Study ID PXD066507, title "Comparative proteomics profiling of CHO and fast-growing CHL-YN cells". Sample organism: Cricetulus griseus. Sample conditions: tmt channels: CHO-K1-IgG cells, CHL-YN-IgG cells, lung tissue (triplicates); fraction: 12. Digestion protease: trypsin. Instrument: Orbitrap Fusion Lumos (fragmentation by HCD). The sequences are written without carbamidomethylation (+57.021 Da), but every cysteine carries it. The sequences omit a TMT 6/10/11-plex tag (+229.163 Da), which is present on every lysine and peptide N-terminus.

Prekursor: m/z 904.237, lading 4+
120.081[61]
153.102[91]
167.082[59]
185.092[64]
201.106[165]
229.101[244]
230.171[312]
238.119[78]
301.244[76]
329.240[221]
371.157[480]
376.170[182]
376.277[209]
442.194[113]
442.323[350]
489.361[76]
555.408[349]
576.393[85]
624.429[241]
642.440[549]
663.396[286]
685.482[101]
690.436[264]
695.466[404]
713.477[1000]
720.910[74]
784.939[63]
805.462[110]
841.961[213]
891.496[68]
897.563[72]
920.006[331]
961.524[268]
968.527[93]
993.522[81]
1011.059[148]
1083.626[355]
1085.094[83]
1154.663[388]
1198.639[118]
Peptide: VIISAPSADAPMFVM[Oxidation]GVNQDKYDNSLK, probability 0.80; VIISAPSADAPM[Oxidation]FVMGVNQDKYDNSLK, probability 0.15
The doubt is over which residue is modified.
Peak annotations, assuming the first: 713.477 -> b5; 642.440 -> b4; 371.157 -> int. PSAD; 695.466 -> b5-H2O; 1154.663 -> b10; 1083.626 -> b9; 442.323 -> b2; 555.408 -> b3; 920.006 -> y12(2+); 230.171 -> cleaved tag; 663.396 -> y7(2+); 961.524 -> y13-CH4SO(2+); 690.436 -> y4; 229.101 -> int. PM; 624.429 -> b4-H2O; 329.240 -> b1; 841.961 -> y10(2+); 376.277 -> y1; 376.170 -> int. PMF; 201.106 -> int. PM-CO; 442.194 -> int. PSADA; 805.462 -> y5; 685.482 -> a5; 968.527 -> y6; 576.393 -> y3; 993.522 -> y13(2+); 489.361 -> y2; 301.244 -> a1; 720.910 -> y8(2+); 897.563 -> b7; 891.496 -> y11(2+); 185.092 -> int. PS; 784.939 -> y9(2+); 120.081 -> F immonium; 167.082 -> int. PS-H2O